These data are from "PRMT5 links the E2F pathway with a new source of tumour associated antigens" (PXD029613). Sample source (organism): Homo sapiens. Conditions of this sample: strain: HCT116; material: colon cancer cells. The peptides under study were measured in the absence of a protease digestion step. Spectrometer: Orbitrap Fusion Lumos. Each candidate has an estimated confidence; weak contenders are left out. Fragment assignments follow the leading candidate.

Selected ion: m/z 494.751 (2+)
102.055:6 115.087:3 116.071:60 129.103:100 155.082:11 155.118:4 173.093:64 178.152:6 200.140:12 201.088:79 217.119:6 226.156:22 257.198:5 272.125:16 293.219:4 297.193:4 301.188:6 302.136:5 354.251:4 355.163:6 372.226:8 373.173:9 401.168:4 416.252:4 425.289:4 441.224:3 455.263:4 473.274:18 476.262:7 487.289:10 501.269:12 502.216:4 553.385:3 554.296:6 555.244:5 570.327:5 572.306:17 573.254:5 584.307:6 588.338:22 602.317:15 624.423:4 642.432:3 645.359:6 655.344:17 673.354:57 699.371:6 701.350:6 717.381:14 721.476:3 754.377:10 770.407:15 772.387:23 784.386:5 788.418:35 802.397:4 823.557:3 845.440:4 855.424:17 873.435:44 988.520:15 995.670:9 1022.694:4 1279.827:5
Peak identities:
116.071  y1 +P
217.119  y2 +T
416.252  y4 +KA
487.289  y5 +A
588.338  y6 +T
717.381  y7 +E
788.418  y8 +A
201.088  b2 +AE
272.125  b3 +A
401.168  b4 +E
502.216  b5 +T
573.254  b6 +A
701.350  b7 +K
772.387  b8 +A
873.435  b9 +T
570.327  y6-H2O
699.371  y7-H2O
770.407  y8-H2O
555.244  b6-H2O
754.377  b8-H2O
855.424  b9-H2O
173.093  a2
373.173  a4
673.354  a7
845.440  a9
200.140  AK internal
301.188  TAK internal
302.136  AET internal
372.226  TAKA internal
102.055  immonium E
Suggested sequence: AEAETAKATP (very strong)
PTMs: none | Elemental formula: C41H69N11O17 | Explained intensity: 62% | Backbone bonds with an ion: 8 of 9 | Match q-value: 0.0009 | Protein: Treacle protein (TCOF1, Q13428) | Position in protein: 94-103 | Taxon: Homo sapiens | Residues whose order the peaks leave open: A1-E2